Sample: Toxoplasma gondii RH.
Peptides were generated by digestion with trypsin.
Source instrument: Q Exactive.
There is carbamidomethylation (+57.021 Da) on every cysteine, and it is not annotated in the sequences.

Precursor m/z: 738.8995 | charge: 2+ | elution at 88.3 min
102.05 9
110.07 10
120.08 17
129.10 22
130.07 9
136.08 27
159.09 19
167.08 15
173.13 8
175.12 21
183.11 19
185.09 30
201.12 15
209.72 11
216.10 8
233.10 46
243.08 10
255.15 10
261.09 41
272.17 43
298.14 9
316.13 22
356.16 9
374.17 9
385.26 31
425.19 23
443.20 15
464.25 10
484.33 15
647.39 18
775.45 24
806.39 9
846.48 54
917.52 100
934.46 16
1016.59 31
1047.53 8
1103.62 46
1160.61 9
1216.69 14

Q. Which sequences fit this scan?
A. EMLSVAAQYVLPR 99%

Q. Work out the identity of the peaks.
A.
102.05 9 a1
110.07 10 none
120.08 17 none
129.10 22 none
130.07 9 none
136.08 27 imm Y
159.09 19 none
167.08 15 none
173.13 8 internal-LS-CO
175.12 21 y1
183.11 19 internal-LS-H2O
185.09 30 none
201.12 15 internal-LS
209.72 11 none
216.10 8 none
233.10 46 a2
243.08 10 b2-H2O
255.15 10 y2-NH3
261.09 41 b2
272.17 43 y2
298.14 9 none
316.13 22 none
356.16 9 b3-H2O
374.17 9 b3
385.26 31 y3
425.19 23 none
443.20 15 b4-H2O
464.25 10 none
484.33 15 y4
647.39 18 y5
775.45 24 y6
806.39 9 none
846.48 54 y7
917.52 100 y8
934.46 16 none
1016.59 31 y9
1047.53 8 none
1103.62 46 y10
1160.61 9 none
1216.69 14 y11

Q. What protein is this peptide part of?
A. Signal recognition particle subunit SRP68 (BN1205_076480, A0A0F7UWW5), residues 620 to 632.

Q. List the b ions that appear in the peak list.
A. b2 and b3.

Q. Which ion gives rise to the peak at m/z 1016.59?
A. The identity of the m/z 1016.59 peak is y9: the last 9 residues (VAAQYVLPR), charge 1+.

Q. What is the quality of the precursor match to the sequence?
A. Calculation gives m/z 738.8976, hence an error of +2.6 ppm.